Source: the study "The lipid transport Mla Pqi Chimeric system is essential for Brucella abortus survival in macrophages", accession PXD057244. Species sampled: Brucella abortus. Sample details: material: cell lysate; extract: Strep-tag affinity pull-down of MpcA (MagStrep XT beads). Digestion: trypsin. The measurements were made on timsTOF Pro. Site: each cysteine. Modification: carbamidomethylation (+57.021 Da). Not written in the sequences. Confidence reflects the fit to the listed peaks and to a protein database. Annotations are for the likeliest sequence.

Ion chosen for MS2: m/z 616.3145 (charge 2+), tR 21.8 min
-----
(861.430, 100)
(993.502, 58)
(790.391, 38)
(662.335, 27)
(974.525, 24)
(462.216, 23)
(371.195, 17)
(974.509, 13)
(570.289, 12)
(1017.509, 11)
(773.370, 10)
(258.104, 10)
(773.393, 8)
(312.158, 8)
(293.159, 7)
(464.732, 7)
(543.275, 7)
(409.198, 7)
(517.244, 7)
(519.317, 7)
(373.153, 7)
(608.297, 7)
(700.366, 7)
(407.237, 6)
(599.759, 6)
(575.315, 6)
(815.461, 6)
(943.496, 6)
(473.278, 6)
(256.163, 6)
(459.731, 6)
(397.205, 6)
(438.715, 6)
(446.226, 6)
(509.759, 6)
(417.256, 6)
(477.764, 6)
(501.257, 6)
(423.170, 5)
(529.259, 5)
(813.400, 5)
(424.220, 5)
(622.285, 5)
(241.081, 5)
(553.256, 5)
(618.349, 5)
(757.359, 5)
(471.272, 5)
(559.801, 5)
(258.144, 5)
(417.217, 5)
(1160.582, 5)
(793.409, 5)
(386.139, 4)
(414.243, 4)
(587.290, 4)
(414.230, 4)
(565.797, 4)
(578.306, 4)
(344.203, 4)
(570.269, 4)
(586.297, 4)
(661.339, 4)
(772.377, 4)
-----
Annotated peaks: 861.430: y8 | 790.391: y7 | 662.335: y6 | 462.216: y4 | 371.195: b4 | 974.509: y9 | 570.289: b6 | 773.370: y7-NH3 | 258.104: b3 | 543.275: y10-H2O++ | 575.315: y5 | 424.220: b5-H2O | 553.256: b6-NH3 | 258.144: y2-H2O | 1160.582: y11 | 772.377: y7-H2O
Matches:
1) AGELAQSLDAEK - 99%
Chemical formula: C51H86N14O21
Calculated monoisotopic mass: 1230.6092 Da
Matched intensity: 45%
Bonds covered: 7 of 11
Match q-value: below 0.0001
Precursor neutral mass: 1230.614 Da
Stretches of unproven order: G2-E3, D9-K12